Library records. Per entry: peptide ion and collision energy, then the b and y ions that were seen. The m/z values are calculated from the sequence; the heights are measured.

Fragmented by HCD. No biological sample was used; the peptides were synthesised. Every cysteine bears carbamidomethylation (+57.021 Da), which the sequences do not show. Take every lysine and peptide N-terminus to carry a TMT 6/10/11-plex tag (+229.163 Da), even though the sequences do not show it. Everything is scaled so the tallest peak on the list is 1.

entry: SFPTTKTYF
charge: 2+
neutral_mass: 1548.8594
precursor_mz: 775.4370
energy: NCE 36
masses: [317.202, 464.271, 543.805, 560.842, 611.366, 617.339, 662.371, 692.897, 763.419, 787.455, 888.503, 989.551, 1086.603, 1233.672]
heights: [0.710, 0.730, 0.020, 0.270, 0.310, 0.030, 0.120, 0.220, 0.140, 0.220, 0.210, 0.130, 1.000, 0.270]
ion: ["b_1+", "b_2+", "y_7++", "b_6++", "b_7++", "y_8++", "b_4+", "b_8++", "b_5+", "y_4+", "y_5+", "y_6+", "y_7+", "y_8+"]

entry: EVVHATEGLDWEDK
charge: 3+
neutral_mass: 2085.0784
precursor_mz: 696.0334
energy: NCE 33
masses: [347.708, 359.213, 376.276, 383.226, 433.750, 458.281, 491.303, 498.272, 517.771, 526.782, 557.350, 583.324, 620.345, 640.838, 694.409, 733.878, 765.446, 798.399, 806.425, 855.912, 866.493, 921.452, 995.536, 1034.536, 1052.557, 1091.557, 1165.641, 1220.600, 1280.668, 1321.647, 1392.684]
heights: [1.000, 0.060, 0.550, 0.520, 0.480, 0.210, 0.550, 0.330, 0.220, 0.890, 0.790, 0.140, 0.640, 0.770, 0.380, 0.060, 0.180, 0.060, 0.600, 0.020, 0.060, 0.550, 0.040, 0.110, 0.030, 0.220, 0.020, 0.090, 0.040, 0.090, 0.030]
ion: ["b_4++", "b_1+", "y_1+", "b_5++", "b_6++", "b_2+", "y_2+", "b_7++", "y_6++", "b_8++", "b_3+", "b_9++", "y_3+", "b_10++", "b_4+", "b_11++", "b_5+", "b_12++", "y_4+", "b_13++", "b_6+", "y_5+", "b_7+", "y_6+", "b_8+", "y_7+", "b_9+", "y_8+", "b_10+", "y_9+", "y_10+"]

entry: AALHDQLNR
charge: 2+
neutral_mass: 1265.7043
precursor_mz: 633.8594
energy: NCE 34
masses: [175.119, 301.207, 369.211, 372.244, 433.240, 485.328, 530.305, 546.804, 622.387, 645.331, 737.414, 782.390, 895.474, 966.512]
heights: [0.440, 0.320, 0.120, 0.180, 0.390, 0.380, 1.000, 0.150, 0.170, 0.210, 0.870, 0.200, 0.150, 0.310]
ion: ["y_1+", "b_1+", "b_5++", "b_2+", "b_6++", "b_3+", "y_4+", "b_8++", "b_4+", "y_5+", "b_5+", "y_6+", "y_7+", "y_8+"]

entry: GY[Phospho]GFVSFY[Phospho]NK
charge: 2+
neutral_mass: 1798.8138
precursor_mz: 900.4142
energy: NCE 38
masses: [287.192, 376.276, 490.319, 530.221, 587.243, 733.348, 734.311, 833.380, 880.417, 920.412, 967.449, 1066.517, 1213.586, 1270.607, 1310.510, 1424.553]
heights: [0.410, 1.000, 0.490, 0.430, 0.350, 0.320, 0.750, 0.720, 0.240, 0.110, 0.670, 0.190, 0.060, 0.130, 0.090, 0.080]
ion: ["b_1+", "y_1+", "y_2+", "b_2+", "b_3+", "y_3+", "b_4+", "b_5+", "y_4+", "b_6+", "y_5+", "y_6+", "y_7+", "y_8+", "b_8+", "b_9+"]